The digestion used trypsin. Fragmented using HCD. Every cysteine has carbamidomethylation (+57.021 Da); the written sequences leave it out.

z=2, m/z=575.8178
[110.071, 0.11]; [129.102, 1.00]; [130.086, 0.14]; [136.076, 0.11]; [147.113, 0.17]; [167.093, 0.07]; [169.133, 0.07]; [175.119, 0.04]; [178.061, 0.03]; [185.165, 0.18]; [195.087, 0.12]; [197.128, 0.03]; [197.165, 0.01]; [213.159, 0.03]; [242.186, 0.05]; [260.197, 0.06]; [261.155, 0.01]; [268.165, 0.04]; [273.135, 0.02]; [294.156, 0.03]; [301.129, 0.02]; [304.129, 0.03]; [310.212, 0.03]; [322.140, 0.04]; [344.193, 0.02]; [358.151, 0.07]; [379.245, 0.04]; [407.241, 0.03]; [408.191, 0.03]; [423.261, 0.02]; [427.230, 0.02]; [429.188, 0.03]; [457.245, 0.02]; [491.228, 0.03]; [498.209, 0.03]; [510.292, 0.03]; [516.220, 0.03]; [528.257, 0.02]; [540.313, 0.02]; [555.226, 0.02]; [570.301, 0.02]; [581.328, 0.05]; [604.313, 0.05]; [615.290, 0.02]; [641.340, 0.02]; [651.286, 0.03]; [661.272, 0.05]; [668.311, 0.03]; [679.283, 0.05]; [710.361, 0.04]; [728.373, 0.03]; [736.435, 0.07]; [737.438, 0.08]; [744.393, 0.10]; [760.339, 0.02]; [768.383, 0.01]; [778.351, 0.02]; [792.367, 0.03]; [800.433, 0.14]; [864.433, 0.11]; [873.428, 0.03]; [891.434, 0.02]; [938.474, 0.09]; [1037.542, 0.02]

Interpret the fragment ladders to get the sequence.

Neutral precursor mass: 1149.621 Da, from m/z 575.8178 at charge 2+.

y ions: C-terminus first, starting mass water plus a proton (19.018):
y1 147.113: +128.095 = K
y2 260.197: +113.084 = L/I
y3 423.261: +163.064 = Y
y4 510.292: +87.031 = S
y5 581.328: +71.036 = A
y6 744.393: +163.065 = Y
y8 938.474: +194.081 = a gap, perhaps G + H
y9 1037.542: +99.068 = V
The whole peptide (MH+) lies 113.09 above the last y ion, matching L/I

b series (read from the N-terminus; start 1.007, a proton):
b2 213.159: +212.152 = a gap, perhaps L/I + V
b4 407.241: +194.082 = a gap, perhaps G + H
b5 570.301: +163.060 = Y
b6 641.340: +71.039 = A
b7 728.373: +87.033 = S
b8 891.434: +163.061 = Y
Subtract the last b ion from the whole peptide (MH+, less water): 241.18 = a gap, perhaps K + L/I

Combined: LV<gap 194.082>YASYLK. These steps give only the mass of each gap. L stands for leucine or isoleucine, which have the same mass.

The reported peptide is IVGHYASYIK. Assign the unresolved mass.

GH accounts for the 194.082 gap (calc. 194.080).
The whole peptide comes to 1149.618 Da, against 1149.621 measured.

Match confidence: near certain, 99%
Ion assignments: y1-H2O 129.102, a2 185.165, y1 147.113, y1-NH3 130.086, y7-NH3 864.433, immonium Y 136.076, immonium H 110.071, y6 744.393, y8 938.474, int. GHY 358.151, y2 260.197, y5 581.328, a3 242.186, b7-H2O 710.361, int. YAS 322.140, a4 379.245, int. GHYA 429.188, b7 728.373, int. VGH 294.156, int. YAS-H2O 304.129, b2 213.159, y4 510.292, b8-H2O 873.428, b4 407.241, b8 891.434, b5 570.301, b6 641.340, y9 1037.542, y3 423.261